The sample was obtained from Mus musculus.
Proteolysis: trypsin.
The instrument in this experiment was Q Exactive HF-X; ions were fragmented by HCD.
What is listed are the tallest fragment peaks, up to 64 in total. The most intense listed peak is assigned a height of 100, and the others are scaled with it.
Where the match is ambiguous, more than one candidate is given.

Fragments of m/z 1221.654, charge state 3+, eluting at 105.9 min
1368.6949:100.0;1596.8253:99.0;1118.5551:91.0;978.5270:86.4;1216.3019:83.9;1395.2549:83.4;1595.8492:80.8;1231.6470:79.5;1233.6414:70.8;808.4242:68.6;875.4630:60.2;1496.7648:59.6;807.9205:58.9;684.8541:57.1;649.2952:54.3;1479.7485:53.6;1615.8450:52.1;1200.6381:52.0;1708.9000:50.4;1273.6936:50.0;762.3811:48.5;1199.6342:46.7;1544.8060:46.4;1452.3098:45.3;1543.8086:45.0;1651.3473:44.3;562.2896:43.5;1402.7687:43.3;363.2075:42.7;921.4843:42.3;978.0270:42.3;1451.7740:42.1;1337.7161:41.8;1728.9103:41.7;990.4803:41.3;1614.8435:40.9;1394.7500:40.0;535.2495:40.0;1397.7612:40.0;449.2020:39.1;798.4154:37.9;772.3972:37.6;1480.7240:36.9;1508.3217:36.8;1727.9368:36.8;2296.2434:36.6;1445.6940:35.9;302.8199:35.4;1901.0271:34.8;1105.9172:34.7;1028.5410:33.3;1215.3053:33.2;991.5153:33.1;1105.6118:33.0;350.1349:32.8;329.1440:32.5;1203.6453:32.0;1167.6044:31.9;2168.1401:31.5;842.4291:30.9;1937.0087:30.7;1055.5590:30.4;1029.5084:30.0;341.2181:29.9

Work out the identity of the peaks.
329.1440  internal-VDN
341.2181  internal-INL
350.1349  b3
363.2075  y3
449.2020  b4
535.2495  y5
562.2896  b5
649.2952  y6
684.8541  y12++
762.3811  y7
772.3972  b14++
798.4154  y14++
807.9205  b15++
808.4242  b15++ M+1
875.4630  y8
921.4843  b17++
978.0270  b18++
978.5270  b18++ M+1
990.4803  y9
1118.5551  y10
1199.6342  b11
1200.6381  b11 M+1
1231.6470  y11
1368.6949  y12
1394.7500  b25++
1395.2549  b25++ M+1
1479.7485  y13-NH3
1496.7648  y13
1543.8086  b14
1544.8060  b14 M+1
1595.8492  y14
1596.8253  b15-H2O
1614.8435  b15
1615.8450  b15 M+1
1708.9000  y15
1727.9368  b16
1937.0087  b18-H2O

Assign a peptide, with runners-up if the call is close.
YADVIIPRGVDNMVAINLIVQHIQDILNGDLCK
Assignment confidence: 99%

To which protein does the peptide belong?
Uridine-cytidine kinase 1 (Uck1, P52623), residues 205 to 237.

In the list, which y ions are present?
y3, y5, y6, y7, y8, y9, y10, y11, y12, y13, y14 and y15.

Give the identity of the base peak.
That peak, m/z 1368.6949, is y12: the last 12 residues (HIQDILNGDLCK), charge 1+.

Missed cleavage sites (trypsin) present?
The enzyme failed to cut after R8, giving a count of 1.